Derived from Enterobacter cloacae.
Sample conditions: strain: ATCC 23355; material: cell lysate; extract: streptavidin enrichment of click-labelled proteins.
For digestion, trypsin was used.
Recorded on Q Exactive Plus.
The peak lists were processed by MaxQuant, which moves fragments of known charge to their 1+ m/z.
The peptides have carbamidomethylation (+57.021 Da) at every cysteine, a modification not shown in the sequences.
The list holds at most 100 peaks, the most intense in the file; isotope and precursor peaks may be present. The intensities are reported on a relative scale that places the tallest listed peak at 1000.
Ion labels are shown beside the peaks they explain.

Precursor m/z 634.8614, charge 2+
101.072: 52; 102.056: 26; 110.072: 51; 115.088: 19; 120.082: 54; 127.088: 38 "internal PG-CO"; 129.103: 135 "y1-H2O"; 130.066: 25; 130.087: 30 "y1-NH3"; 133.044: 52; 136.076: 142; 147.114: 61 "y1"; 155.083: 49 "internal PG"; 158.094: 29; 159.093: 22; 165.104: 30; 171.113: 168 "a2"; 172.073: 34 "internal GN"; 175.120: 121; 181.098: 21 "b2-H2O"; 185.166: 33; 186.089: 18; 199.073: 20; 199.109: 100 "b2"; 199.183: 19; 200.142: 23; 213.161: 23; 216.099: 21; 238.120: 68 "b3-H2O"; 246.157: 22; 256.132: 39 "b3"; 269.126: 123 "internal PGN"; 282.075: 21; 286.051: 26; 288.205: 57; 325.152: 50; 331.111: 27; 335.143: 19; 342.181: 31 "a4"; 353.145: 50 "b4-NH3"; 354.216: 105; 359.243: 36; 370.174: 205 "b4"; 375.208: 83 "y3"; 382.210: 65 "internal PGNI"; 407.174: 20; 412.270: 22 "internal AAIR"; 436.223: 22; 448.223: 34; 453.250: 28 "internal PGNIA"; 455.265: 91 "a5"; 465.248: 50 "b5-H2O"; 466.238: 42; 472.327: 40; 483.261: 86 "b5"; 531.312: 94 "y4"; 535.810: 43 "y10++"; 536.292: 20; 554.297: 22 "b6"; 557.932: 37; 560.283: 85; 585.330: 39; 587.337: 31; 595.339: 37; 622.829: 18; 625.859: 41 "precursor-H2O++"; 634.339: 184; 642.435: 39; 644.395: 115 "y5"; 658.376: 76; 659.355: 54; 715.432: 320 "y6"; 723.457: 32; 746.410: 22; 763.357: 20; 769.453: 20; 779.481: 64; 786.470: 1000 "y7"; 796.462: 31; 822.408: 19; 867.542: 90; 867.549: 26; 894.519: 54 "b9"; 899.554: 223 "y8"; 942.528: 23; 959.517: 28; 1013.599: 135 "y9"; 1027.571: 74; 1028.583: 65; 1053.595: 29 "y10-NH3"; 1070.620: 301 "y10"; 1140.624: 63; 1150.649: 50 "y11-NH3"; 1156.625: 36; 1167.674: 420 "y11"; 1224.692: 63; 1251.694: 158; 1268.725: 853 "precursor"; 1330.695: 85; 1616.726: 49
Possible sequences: {"TPGNIAAIRPMK": 0.99}
Calculated mass: 1267.7071 Da
Explained intensity: 65%
Order not fixed by the main ion series: P10-M11